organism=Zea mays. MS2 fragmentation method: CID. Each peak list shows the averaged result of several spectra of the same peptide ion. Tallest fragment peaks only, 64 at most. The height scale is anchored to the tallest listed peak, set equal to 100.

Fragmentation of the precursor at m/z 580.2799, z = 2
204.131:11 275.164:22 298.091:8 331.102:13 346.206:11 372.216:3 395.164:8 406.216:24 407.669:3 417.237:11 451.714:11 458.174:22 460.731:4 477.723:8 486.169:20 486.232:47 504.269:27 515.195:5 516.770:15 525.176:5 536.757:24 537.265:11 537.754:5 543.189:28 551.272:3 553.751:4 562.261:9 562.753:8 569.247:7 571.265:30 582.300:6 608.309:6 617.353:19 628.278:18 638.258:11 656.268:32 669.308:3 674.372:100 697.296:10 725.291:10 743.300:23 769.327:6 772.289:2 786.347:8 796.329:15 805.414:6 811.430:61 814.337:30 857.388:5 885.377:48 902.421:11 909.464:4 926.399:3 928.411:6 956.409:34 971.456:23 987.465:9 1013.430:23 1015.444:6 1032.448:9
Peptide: STC[+57.0215]HGISAAAGK 99%
Elemental formula: C46H78N16O17S | Theoretical neutral mass: 1158.5452 Da | Explained intensity: 84% | Bond coverage: 11 of 11 | Stretches of unproven order: none
Marked peaks:
204.131 11 y2
275.164 22 y3
298.091 8 internal-C[+57.0215]H
331.102 13 b3-H2O
346.206 11 y4
372.216 3 unassigned
395.164 8 unassigned
406.216 24 y9++
407.669 3 b8++
417.237 11 y5
451.714 11 unassigned
458.174 22 a4
460.731 4 unassigned
477.723 8 y10-NH3++
486.169 20 b4
486.232 47 y10++
504.269 27 y6
515.195 5 a5
516.770 15 unassigned
525.176 5 b5-H2O
536.757 24 y11++
537.265 11 y11++ 13C
537.754 5 unassigned
543.189 28 b5
551.272 3 unassigned
553.751 4 unassigned
562.261 9 unassigned
562.753 8 unassigned
569.247 7 unassigned
571.265 30 precursor-H2O++
582.300 6 unassigned
608.309 6 unassigned
617.353 19 y7
628.278 18 a6
638.258 11 b6-H2O
656.268 32 b6
669.308 3 unassigned
674.372 100 y8
697.296 10 unassigned
725.291 10 b7-H2O
743.300 23 b7
769.327 6 unassigned
772.289 2 unassigned
786.347 8 a8
796.329 15 b8-H2O
805.414 6 unassigned
811.430 61 y9
814.337 30 b8
857.388 5 a9
885.377 48 b9
902.421 11 unassigned
909.464 4 unassigned
926.399 3 unassigned
928.411 6 a10
956.409 34 b10
971.456 23 y10
987.465 9 unassigned
1013.430 23 b11
1015.444 6 unassigned
1032.448 9 unassigned